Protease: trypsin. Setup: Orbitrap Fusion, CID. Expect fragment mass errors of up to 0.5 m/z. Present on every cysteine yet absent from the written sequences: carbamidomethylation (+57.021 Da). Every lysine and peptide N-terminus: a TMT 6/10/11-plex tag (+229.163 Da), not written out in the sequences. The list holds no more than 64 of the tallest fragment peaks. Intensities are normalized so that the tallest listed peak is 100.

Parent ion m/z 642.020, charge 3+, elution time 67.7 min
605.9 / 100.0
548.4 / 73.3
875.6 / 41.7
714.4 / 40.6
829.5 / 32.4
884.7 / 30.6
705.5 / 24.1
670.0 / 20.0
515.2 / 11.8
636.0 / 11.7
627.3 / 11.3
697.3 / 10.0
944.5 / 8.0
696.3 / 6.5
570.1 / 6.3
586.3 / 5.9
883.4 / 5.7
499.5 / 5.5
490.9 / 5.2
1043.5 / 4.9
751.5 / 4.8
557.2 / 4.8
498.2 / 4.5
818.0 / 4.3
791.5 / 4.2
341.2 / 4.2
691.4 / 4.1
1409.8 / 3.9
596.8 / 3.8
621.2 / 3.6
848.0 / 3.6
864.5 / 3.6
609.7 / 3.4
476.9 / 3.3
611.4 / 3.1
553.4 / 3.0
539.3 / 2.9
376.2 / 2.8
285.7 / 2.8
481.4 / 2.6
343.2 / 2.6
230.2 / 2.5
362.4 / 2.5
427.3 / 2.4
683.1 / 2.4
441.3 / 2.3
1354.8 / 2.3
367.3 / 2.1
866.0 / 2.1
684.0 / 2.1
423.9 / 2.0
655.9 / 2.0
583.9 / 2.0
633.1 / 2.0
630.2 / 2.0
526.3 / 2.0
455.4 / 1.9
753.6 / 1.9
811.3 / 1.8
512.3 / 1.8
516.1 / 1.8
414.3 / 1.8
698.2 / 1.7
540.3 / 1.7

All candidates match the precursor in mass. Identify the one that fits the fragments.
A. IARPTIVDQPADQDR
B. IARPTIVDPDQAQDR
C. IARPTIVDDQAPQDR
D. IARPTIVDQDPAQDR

Pick C, IARPTIVDDQAPQDR.

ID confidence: almost certain
Labelled peaks:
515.2  y4
586.3  y5
714.4  y6
829.5  y7
944.5  y8
1043.5  y9
1354.8  y12
791.5  y14²⁺
343.2  b1
414.3  b2
285.7  b3²⁺
441.3  b6²⁺
490.9  b7²⁺
548.4  b8²⁺
605.9  b9²⁺
670.0  b10²⁺
1409.8  b11
705.5  b11²⁺
818.0  b13²⁺
875.6  b14²⁺
697.3  y6-NH3
553.4  b3-NH3
751.5  b5-NH3
864.5  b6-NH3
636.0  p-H2O³⁺
516.1  y4+i
698.2  y6-NH3+i